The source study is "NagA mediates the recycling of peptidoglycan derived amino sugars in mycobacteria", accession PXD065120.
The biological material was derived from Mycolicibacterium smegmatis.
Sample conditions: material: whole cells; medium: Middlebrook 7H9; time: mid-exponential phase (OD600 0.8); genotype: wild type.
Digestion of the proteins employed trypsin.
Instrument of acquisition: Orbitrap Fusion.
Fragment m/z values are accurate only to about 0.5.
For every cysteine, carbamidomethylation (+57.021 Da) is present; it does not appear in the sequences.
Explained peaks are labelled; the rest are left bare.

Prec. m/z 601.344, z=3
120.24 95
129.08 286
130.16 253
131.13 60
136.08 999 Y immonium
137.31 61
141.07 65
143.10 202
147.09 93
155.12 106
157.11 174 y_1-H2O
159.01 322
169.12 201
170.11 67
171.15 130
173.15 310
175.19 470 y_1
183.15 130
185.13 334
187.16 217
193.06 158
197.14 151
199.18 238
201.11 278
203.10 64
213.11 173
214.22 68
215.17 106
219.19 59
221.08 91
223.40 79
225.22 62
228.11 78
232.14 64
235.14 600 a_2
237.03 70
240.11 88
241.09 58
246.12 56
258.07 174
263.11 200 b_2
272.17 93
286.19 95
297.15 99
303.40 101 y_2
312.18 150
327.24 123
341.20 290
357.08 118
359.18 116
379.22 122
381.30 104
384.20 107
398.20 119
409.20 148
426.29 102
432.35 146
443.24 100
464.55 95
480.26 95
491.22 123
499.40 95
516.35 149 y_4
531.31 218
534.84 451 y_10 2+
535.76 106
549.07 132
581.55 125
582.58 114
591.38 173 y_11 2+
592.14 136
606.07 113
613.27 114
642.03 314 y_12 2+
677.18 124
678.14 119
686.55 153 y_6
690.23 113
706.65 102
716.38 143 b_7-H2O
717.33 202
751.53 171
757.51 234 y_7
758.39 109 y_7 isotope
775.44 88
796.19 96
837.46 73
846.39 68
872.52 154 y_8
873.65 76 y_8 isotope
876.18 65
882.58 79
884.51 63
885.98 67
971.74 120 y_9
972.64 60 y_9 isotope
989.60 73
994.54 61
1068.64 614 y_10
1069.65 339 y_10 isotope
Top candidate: YVTGVTLPVDAGIVNKR
Estimated confidence: near certain, 99%
Theoretical neutral mass: 1801.0098 Da
Intensity explained: 36%
Bonds covered: 11 of 16
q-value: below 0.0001
Protein match: Short-chain dehydrogenase/reductase SDR (MSMEI_2622, I7FC25)
Protein positions: 259-275
Protein's organism: Mycolicibacterium smegmatis
Observed mass: 1801.010 Da
Order not fixed by the main ion series: Y1-V2, T3-V5, G12-I13, V14-N15